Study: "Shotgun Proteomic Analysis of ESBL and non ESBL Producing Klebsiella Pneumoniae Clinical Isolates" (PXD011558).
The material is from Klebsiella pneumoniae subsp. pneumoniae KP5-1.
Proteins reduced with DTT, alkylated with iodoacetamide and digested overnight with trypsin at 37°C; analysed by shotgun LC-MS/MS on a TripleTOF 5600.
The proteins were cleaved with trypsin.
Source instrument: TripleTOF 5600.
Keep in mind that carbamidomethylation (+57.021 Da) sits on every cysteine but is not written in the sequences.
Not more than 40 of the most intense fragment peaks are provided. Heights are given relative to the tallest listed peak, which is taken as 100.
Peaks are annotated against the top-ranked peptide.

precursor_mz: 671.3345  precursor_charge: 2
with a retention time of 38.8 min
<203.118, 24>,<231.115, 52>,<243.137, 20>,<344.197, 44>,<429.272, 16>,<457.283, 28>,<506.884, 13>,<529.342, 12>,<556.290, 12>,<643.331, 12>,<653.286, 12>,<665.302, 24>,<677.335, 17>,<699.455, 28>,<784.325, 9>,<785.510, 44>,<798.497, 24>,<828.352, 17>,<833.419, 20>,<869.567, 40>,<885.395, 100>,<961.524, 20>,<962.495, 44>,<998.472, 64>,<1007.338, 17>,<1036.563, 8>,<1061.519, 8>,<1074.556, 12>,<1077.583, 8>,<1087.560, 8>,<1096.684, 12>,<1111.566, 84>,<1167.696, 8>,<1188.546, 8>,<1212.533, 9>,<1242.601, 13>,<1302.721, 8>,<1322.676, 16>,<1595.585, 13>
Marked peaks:
- 665.302: y5
- 828.352: y6 +Y
- 885.395: y7 +G
- 998.472: y8 +L
- 1111.566: y9 +L
- 556.290: y9^2+
- 1242.601: y10 +M
- 231.115: b2 +VM
- 344.197: b3 +L
- 457.283: b4 +L
- 203.118: a2
Sequence: VMLLGYWMNSK (prob. 99%)
PTMs: none | Precursor mass error: -5.7 ppm | Explained intensity: 50% | Residues the ladder does not order: W7-K11